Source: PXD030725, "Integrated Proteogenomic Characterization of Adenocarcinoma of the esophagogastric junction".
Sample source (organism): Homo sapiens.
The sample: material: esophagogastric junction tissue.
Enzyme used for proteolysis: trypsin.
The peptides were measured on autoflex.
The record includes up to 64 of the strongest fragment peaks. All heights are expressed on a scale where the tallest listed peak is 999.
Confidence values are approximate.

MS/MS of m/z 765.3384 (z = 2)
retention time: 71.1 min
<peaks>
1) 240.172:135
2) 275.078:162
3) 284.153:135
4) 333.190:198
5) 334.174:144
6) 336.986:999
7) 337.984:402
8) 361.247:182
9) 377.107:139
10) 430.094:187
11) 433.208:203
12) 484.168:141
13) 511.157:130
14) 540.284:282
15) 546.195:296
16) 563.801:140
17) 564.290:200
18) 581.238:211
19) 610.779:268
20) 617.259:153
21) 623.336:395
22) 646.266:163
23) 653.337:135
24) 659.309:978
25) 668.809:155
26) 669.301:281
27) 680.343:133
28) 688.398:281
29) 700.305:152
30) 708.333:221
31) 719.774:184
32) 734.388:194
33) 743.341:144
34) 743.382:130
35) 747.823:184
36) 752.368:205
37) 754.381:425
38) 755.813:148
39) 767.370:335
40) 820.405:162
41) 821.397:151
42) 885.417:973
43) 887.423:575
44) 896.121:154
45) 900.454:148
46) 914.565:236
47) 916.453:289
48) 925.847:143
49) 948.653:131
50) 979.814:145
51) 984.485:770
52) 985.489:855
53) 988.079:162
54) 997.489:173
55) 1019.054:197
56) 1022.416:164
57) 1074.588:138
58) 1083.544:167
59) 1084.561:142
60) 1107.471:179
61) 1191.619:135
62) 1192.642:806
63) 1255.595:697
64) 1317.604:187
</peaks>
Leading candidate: NC(+57.02)N(+0.98)GVVMMFDITK
Probability: 0.95
Runners-up: none found
Mods: carbamidomethylation on C2 and deamidation on N3
Formula: C64H104N16O21S3
Calculated monoisotopic mass: 1528.6724 Da
Precursor mass error: -6.6 ppm
Bonds covered: 8 of 12
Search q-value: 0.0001
From protein: Rab-like protein 6 (RABL6, Q3YEC7)
Residues: 139-151
Protein's organism: Homo sapiens
Order not fixed by the main ion series: N3-G4, F9-D10, I11-K13
Assignments: 361.25: y3; 623.34: y5; 754.38: y6; 885.42: y7; 984.49: y8; 1083.54: y9; 1255.60: y11; 708.33: y12(2+); 275.08: b2; 546.20: b5; 430.09: b4-NH3; 985.49: y8 iso1